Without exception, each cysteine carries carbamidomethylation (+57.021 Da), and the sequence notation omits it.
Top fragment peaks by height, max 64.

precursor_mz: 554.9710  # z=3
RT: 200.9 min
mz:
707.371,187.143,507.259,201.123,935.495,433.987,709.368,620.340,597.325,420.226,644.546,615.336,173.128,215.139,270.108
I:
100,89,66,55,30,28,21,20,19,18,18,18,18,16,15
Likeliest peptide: TLASELLDISLSCLK
Estimated confidence: confident, 99%
Modified residues: only the fixed ones; Molecular formula: C72H127N17O25S; Theoretical neutral mass: 1661.8910 Da; Share of listed intensity explained: 85%; Backbone bonds with an ion: 7 of 14; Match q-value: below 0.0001; Organism: Pseudomonas aeruginosa; Precursor neutral mass: 1661.891 Da
Assignments: 420.23 [y3 +CLK]; 507.26 [y4 +S]; 620.34 [y5 +L]; 707.37 [y6 +S]; 935.50 [y8 +DI]; 215.14 [b2 +TL]; 615.34 [b6]; 597.33 [b6-H2O]; 187.14 [a2]; 173.13 [internal-IS-CO]; 201.12 [internal-IS]

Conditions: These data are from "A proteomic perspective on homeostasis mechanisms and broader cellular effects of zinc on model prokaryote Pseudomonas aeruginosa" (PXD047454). Sampled organism(s): Pseudomonas aeruginosa PAO1. Proteomic study of how zinc availability affects Pseudomonas aeruginosa, comparing cultures grown in M9 minimal medium with or without 14.2 µM added Zn2+. Strain MPAO1 and a cntM knockout unable to make the zinc-complexing metabolite pseudopaline were used, with biological triplicates analysed by both DDA and DIA. Sample conditions: material: cells; medium: M9 minimal medium; time: 16 h (mid-log phase). The peptides result from digestion with trypsin. MS/MS acquired on Q Exactive.